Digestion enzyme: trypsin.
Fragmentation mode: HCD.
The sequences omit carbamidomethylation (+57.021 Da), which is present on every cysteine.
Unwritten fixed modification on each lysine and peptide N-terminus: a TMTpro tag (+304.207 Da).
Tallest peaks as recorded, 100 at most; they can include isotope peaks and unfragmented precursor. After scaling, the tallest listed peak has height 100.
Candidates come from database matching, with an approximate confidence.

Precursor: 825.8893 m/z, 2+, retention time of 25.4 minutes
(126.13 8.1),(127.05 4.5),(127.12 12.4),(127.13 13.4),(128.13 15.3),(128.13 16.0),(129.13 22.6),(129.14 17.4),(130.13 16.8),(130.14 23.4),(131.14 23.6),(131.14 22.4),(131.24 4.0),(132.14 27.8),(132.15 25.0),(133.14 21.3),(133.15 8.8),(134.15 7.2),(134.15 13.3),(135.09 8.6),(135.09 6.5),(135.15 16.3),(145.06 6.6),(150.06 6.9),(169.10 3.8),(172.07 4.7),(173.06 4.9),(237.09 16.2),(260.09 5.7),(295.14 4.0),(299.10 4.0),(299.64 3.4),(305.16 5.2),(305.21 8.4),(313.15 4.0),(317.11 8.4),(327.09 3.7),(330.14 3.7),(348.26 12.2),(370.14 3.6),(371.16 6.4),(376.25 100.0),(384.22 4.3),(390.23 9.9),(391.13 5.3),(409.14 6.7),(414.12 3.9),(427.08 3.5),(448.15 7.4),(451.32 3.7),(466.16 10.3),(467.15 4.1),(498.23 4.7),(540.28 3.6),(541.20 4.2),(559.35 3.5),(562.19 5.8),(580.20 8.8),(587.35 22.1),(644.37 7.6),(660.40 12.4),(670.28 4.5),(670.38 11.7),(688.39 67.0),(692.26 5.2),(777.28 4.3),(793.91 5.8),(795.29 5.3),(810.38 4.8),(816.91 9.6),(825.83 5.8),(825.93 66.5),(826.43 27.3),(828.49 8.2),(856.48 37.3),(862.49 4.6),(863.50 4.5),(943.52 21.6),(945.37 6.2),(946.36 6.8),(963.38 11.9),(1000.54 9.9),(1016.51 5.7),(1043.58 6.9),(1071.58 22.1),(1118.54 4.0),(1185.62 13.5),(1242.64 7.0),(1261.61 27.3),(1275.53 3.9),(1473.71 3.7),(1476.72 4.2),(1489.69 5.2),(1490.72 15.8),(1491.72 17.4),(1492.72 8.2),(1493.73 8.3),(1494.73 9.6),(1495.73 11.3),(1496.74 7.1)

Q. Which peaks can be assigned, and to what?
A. 150.06 (y1 +M) | 237.09 (y2 +S) | 409.14 (y4 +DG) | 466.16 (y5 +G) | 580.20 (y6 +N) | 795.29 (y9 +SGA) | 963.38 (y11 +PA) | 1275.53 (y14 +PNT) | 376.25 (b1 +A) | 587.35 (b3 +PN) | 688.39 (b4 +T) | 856.48 (b6 +PA) | 943.52 (b7 +S) | 1000.54 (b8 +G) | 1071.58 (b9 +A) | 1185.62 (b10 +N) | 1242.64 (b11 +G) | 391.13 (y4-H2O) | 448.15 (y5-H2O) | 562.19 (y6-H2O) | 777.28 (y9-H2O) | 945.37 (y11-H2O) | 946.36 (y11-NH3) | 670.38 (b4-H2O) | 348.26 (a1) | 559.35 (a3) | 660.40 (a4) | 828.49 (a6) | 1043.58 (a9) | 127.05 (internal SG-H2O) | 145.06 (internal SG) | 169.10 (internal PA) | 172.07 (internal NG) | 173.06 (internal GD) | 260.09 (internal DGS) | 295.14 (internal PNT-H2O) | 313.15 (internal PNT) | 317.11 (internal GDGS) | 330.14 (internal SGAN) | 498.23 (internal PASGAN) | 305.21 (intact tag) | 126.13 (reporter) | 127.12 (reporter) | 127.13 (reporter) | 128.13 (reporter) | 128.13 (reporter) | 129.13 (reporter) | 129.14 (reporter) | 130.13 (reporter) | 130.14 (reporter) | 131.14 (reporter) | 131.14 (reporter) | 132.14 (reporter) | 132.15 (reporter) | 133.14 (reporter) | 133.15 (reporter) | 134.15 (reporter) | 134.15 (reporter) | 135.15 (reporter)

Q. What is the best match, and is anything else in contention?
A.
#1 APNTPASGANGDGSM (almost certain, 99%)

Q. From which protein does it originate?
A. Protease 1 (P15636, Achromobacter lyticus), residues 287 to 301.

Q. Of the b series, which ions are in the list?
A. b1, b3, b4, b6, b7, b8, b9, b10 and b11.

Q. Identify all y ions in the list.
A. y1, y2, y4, y5, y6, y9, y11 and y14.